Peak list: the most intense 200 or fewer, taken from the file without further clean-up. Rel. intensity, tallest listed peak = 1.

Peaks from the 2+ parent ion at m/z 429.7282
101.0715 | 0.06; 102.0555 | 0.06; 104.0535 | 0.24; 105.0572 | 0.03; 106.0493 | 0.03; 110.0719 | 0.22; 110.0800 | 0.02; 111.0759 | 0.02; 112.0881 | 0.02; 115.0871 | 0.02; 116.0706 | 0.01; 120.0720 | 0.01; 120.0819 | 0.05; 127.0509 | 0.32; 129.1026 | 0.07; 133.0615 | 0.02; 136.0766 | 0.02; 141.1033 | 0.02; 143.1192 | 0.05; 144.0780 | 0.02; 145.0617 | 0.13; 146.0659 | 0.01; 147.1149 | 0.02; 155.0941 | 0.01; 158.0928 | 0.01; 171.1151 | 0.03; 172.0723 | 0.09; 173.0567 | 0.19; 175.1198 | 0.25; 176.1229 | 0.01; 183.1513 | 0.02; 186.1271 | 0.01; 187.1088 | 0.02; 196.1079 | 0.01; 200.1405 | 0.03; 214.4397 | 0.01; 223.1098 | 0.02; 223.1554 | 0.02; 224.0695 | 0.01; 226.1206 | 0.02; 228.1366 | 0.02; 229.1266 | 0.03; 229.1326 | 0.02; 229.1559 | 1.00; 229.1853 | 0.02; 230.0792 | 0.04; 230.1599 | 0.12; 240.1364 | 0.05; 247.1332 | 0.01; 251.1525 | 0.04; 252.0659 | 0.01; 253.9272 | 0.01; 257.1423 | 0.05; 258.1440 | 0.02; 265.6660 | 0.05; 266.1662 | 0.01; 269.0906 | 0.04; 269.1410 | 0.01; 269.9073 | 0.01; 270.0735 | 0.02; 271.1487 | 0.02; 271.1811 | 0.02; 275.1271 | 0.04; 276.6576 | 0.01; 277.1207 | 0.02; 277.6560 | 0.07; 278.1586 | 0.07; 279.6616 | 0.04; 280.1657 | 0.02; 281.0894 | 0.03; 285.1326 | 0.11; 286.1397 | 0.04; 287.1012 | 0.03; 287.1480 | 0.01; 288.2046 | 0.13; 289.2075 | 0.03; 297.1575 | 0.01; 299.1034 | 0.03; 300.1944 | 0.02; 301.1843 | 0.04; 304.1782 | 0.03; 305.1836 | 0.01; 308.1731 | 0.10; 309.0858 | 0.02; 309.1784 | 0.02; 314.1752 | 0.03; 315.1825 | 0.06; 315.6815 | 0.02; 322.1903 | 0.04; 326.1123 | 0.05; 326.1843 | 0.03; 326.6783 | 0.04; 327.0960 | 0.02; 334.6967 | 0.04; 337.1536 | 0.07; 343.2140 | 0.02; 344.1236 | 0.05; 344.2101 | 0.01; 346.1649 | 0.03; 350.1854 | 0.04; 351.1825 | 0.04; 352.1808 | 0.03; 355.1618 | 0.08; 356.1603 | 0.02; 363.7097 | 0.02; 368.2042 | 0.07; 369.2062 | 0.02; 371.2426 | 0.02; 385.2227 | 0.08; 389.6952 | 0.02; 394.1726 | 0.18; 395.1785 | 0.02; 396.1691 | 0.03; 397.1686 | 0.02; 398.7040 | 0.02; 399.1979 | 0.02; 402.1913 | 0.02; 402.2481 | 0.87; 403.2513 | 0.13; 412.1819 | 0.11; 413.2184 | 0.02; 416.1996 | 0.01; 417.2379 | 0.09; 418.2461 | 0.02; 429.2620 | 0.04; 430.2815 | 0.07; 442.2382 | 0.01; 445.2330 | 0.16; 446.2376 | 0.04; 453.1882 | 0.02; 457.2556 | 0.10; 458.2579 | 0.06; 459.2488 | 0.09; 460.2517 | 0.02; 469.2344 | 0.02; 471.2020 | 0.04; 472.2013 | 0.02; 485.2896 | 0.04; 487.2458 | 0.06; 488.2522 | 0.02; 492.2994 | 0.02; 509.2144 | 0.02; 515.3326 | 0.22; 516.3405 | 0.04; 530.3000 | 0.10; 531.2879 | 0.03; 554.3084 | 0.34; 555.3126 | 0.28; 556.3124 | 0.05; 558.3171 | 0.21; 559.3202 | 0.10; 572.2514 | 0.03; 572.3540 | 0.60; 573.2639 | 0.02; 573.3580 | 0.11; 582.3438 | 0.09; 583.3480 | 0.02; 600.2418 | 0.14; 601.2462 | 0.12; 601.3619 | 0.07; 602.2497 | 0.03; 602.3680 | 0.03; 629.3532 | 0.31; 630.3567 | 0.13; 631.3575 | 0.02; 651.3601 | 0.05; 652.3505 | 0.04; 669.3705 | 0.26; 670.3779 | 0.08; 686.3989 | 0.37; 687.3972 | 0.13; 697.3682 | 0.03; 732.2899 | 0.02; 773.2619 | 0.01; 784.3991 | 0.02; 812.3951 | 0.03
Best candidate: GDNGINIR [high]
Mods: none | Formula: C34H59N13O13 | Bonds covered: 6 of 7 | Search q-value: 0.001
Peak labels: [(175.1198, "y1"), (288.2046, "y2"), (402.2481, "y3"), (515.3326, "y4"), (572.3540, "y5"), (686.3989, "y6"), (173.0567, "b2"), (287.1012, "b3"), (344.1236, "b4"), (158.0928, "y1-NH3"), (271.1811, "y2-NH3"), (385.2227, "y3-NH3"), (669.3705, "y6-NH3"), (784.3991, "y7-NH3"), (269.0906, "b3-H2O"), (270.0735, "b3-NH3"), (326.1123, "b4-H2O"), (327.0960, "b4-NH3"), (145.0617, "a2"), (399.1979, "int NGIN"), (112.0881, "immonium R-NH3"), (146.0659, "a2 13C"), (176.1229, "y1 13C"), (289.2075, "y2 13C"), (403.2513, "y3 13C"), (516.3405, "y4 13C"), (573.3580, "y5 13C"), (670.3779, "y6-NH3 13C"), (687.3972, "y6 13C")]

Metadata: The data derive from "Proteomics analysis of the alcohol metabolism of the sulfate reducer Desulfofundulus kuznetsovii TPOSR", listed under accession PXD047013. This one is from Desulfofundulus sp. TPOSR. Conditions of this sample: strain: TPOSR (DSM 110707); genome: GCF_011393055.1; material: cells; treatment: methanol (20 mM) as electron donor; time: mid-exponential phase. For digestion, trypsin was used. The instrument was Orbitrap Exploris 480, and the fragmentation method was HCD.